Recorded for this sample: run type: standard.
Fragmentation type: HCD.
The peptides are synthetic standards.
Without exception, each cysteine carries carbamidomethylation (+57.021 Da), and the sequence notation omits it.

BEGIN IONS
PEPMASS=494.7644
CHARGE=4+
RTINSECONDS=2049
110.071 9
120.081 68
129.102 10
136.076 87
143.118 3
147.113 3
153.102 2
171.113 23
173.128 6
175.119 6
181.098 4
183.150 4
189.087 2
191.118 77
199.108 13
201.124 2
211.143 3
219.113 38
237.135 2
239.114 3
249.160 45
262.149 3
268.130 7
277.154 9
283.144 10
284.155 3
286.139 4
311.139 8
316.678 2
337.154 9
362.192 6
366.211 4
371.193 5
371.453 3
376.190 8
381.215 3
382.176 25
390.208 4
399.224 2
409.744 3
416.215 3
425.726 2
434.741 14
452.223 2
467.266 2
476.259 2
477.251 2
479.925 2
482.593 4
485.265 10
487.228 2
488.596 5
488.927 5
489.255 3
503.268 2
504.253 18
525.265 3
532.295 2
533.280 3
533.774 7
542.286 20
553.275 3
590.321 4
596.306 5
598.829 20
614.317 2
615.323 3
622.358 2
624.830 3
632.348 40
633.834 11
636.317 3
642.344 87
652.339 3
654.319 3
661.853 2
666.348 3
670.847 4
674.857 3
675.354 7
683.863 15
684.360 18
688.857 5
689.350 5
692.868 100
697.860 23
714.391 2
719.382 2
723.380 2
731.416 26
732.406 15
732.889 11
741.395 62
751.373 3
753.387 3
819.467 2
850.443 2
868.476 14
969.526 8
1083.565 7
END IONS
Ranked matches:
1) AFYLPTSLNTHVKNQSR	99%
Modifications: none
Elemental formula: C88H138N26O26
Calculated monoisotopic mass: 1975.0276 Da
Precursor error: +0.5 ppm
Intensity explained: 85%
Order taken from the database: A1-F2
Matched peaks: imm. H at 110.071, imm. F at 120.081, imm. Y at 136.076, int. PT-CO at 171.113, int. SL-CO at 173.128, y1 at 175.119, int. PT-H2O at 181.098, int. LP-CO at 183.150, int. TS at 189.087, a2 at 191.118, int. PT at 199.108, int. SL at 201.124, int. LP at 211.143, b2 at 219.113, int. HV at 237.135, int. TH at 239.114, int. YL-CO at 249.160, y2 at 262.149, int. PTS-H2O at 268.130, int. YL at 277.154, int. FY-CO at 283.144, int. PTS at 286.139, int. FY at 311.139, y5++ at 316.678, y6++ at 366.211, b3 at 382.176, y3 at 390.208, int. LPTS at 399.224, int. TSLN at 416.215, y7++ at 434.741, int. NTHV at 452.223, y8-H2O++ at 476.259, b4-H2O at 477.251, y8++ at 485.265, y4-NH3 at 487.228, y4 at 504.253, y14+++ at 532.295, y9-H2O++ at 533.280, y9-NH3++ at 533.774, y9++ at 542.286, y10-NH3++ at 590.321, y10++ at 598.829, b11-H2O++ at 614.317, y5-NH3 at 615.323, y5 at 632.348, y11-NH3++ at 633.834, y11++ at 642.344, b6-H2O at 675.354, y12-H2O++ at 683.863, y12-NH3++ at 684.360, y12++ at 692.868, y6-NH3 at 714.391, y6 at 731.416, y13-NH3++ at 732.889, y13++ at 741.395, y7 at 868.476, y8 at 969.526, y9 at 1083.565